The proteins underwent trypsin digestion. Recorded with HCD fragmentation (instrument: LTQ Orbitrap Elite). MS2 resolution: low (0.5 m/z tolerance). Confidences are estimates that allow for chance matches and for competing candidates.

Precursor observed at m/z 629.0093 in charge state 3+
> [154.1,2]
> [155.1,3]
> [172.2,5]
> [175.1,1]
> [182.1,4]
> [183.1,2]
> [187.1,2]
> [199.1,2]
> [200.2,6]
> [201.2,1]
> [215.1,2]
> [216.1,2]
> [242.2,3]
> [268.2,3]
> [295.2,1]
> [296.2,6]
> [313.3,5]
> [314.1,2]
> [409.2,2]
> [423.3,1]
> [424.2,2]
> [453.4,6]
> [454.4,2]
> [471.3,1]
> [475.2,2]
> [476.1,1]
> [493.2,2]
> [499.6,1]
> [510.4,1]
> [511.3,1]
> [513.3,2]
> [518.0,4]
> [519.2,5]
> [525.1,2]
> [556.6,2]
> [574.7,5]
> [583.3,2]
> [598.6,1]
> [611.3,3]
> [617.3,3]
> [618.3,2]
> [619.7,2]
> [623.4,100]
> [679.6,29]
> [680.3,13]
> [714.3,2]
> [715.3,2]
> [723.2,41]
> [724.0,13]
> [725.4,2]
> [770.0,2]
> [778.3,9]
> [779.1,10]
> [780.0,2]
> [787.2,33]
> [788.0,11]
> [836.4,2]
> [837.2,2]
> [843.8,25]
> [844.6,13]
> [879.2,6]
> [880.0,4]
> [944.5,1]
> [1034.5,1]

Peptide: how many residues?
17 residues in total.

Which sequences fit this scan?
* QAIQSPLLETSIEGSRR [99%]

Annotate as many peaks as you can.
ion	m/z
y9 2+	518.0
y12 2+	679.6
y13 2+	723.2
y14 2+	787.2
y15 2+	843.8
y16 2+	879.2
b2	200.2
b2-H2O	182.1
b3-NH3	296.2
a2	172.2
b15 2+ or y14-H2O 2+	778.3
precursor-H2O 3+	623.4

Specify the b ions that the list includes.
b2.

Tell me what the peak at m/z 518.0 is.
Peak m/z 518.0 -> y9 2+: the last 9 residues (ETSIEGSRR), charge 2+.